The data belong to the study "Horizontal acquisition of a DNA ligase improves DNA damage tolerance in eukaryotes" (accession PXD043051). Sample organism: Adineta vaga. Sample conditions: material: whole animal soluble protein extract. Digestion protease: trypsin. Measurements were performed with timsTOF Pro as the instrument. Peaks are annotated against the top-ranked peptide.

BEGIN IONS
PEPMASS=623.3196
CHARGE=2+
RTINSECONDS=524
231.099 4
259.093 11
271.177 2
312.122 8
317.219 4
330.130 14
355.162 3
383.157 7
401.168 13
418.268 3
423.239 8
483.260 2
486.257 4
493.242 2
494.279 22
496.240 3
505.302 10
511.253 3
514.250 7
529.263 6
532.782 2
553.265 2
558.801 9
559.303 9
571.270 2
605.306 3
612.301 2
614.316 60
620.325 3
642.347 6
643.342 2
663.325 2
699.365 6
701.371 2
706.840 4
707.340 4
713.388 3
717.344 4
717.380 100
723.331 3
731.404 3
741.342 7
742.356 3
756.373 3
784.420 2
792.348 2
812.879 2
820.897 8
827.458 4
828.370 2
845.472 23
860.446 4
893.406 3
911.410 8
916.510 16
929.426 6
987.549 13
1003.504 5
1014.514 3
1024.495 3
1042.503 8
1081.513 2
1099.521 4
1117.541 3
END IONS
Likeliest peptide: none found
Precursor neutral mass: 1244.625 Da